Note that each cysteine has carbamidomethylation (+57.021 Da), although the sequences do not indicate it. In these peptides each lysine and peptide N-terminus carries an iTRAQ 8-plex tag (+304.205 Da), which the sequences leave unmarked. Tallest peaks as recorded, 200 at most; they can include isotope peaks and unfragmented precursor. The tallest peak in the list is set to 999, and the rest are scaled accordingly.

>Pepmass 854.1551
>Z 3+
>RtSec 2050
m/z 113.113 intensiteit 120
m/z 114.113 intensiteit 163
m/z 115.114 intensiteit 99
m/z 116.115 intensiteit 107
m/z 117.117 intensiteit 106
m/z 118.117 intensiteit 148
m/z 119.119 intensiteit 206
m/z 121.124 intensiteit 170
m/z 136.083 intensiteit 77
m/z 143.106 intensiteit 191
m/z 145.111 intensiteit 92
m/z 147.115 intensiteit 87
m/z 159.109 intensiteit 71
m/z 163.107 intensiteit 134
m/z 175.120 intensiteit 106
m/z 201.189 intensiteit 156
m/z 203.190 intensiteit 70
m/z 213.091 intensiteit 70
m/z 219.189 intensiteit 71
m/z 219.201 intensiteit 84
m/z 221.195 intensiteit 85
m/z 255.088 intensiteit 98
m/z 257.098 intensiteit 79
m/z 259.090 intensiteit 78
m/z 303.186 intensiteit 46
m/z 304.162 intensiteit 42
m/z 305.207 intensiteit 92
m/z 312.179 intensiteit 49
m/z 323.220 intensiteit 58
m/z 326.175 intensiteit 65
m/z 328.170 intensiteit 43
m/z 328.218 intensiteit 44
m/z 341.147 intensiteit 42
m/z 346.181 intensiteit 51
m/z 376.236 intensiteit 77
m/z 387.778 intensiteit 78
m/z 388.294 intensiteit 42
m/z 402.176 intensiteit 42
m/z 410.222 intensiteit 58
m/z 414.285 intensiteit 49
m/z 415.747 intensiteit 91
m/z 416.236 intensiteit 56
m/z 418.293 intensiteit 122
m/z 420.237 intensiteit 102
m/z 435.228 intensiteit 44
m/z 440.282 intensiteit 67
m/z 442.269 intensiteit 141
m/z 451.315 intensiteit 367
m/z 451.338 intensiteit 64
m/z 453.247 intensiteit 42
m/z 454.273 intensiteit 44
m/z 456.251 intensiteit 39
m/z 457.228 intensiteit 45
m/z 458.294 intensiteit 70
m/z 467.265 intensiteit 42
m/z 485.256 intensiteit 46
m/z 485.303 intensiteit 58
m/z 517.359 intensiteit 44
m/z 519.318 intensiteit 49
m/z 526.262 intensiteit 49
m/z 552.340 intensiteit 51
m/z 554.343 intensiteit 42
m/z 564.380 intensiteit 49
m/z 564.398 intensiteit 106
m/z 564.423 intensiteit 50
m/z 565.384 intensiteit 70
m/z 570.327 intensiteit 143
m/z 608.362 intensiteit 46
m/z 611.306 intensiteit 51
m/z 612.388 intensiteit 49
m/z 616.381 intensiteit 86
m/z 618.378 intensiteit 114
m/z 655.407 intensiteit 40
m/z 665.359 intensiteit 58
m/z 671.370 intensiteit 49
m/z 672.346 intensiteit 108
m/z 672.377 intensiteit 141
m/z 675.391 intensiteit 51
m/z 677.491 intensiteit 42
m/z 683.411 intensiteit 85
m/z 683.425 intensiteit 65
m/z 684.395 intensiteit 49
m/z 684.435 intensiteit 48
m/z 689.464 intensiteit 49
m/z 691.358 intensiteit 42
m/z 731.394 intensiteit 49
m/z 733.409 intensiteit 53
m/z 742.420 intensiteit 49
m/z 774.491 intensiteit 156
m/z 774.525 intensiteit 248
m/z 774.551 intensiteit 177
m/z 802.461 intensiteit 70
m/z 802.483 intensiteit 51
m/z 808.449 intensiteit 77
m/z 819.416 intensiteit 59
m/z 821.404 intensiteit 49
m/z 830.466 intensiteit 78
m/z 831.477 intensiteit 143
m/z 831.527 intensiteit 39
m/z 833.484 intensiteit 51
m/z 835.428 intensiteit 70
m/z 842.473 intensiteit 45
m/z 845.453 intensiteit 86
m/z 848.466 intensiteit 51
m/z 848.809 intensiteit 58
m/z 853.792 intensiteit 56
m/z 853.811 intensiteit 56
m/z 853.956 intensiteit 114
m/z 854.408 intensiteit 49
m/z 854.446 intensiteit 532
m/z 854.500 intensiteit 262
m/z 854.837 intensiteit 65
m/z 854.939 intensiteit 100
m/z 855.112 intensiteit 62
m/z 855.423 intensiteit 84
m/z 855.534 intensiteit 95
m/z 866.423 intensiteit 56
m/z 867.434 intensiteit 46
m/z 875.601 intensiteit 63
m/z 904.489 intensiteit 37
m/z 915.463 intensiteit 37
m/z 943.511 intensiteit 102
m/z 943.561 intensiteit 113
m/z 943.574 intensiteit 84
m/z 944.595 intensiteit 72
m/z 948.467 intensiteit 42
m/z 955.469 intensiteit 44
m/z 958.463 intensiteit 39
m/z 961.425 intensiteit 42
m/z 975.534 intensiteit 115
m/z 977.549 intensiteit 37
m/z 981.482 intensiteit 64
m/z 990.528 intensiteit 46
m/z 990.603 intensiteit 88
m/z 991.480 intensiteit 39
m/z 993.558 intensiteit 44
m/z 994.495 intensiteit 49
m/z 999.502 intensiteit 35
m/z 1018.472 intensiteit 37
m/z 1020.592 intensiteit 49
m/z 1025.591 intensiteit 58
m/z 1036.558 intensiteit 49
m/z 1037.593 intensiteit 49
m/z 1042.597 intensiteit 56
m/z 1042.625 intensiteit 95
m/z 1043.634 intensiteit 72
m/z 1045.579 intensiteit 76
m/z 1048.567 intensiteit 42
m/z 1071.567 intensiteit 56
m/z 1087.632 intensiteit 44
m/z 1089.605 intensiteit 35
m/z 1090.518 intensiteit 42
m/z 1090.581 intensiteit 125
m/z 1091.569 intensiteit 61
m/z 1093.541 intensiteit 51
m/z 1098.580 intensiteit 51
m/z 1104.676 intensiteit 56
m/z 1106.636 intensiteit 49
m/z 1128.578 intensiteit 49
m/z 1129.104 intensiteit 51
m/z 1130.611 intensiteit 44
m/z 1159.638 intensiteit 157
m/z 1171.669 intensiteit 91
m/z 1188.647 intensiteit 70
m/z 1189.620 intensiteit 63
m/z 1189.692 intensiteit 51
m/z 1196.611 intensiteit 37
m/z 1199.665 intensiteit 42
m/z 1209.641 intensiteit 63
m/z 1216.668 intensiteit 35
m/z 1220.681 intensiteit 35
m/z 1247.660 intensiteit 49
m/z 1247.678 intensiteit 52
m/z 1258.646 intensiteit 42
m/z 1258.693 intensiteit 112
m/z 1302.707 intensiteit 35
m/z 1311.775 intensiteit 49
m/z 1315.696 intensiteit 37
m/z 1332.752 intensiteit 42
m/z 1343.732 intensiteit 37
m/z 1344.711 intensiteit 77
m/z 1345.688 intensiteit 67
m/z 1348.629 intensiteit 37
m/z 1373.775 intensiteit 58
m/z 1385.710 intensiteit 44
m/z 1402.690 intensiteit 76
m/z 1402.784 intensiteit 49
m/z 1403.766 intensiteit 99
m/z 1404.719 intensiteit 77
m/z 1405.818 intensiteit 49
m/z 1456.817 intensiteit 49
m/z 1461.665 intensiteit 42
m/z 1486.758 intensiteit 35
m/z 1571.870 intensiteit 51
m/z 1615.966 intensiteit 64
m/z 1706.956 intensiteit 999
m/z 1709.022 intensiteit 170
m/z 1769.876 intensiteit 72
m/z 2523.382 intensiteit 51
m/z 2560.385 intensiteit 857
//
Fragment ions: 113.113 tag reporter; 114.113 tag reporter; 115.114 tag reporter; 116.115 tag reporter; 117.117 tag reporter; 118.117 tag reporter; 119.119 tag reporter; 387.778 y4²⁺; 415.747 b4²⁺; 442.269 b1; 451.315 y1; 564.398 y2; 570.327 b2; 655.407 a3; 672.377 b9²⁺; 677.491 y3; 683.411 b3; 774.551 y4; 802.483 a4; 830.466 b4; 848.466 prec-NH3³⁺; 875.601 y5; 943.561 b5; 990.528 b15-NH3²⁺; 990.603 y6; 1025.591 b6-NH3; 1042.625 b6; 1043.634 b6 iso1; 1087.632 y7-NH3; 1104.676 y7; 1171.669 b7; 1332.752 y9; 1343.732 b9; 1456.817 b10; 1769.876 b13-NH3
Shortlist:
- HQIFIVEGDLNDTPLLK: confident, 99%
Chemical formula: C103[13C]14H190N28[15N]2O33; Monoisotopic mass: 2559.4522 Da; Precursor error: -3.4 ppm; Explained intensity: 21%; Bonds covered: 16 of 16; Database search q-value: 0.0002; Neutral mass: 2559.443 Da; Residues whose order the peaks leave open: none

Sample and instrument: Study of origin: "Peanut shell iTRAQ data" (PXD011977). The sample material stems from Arachis hypogaea. Sample conditions: run type: fraction series; material: shell; extract: high-pH reversed-phase peptide fraction; itraq channels: mixed treatment conditions. The sample was digested using trypsin. Spectra were acquired on TripleTOF 5600.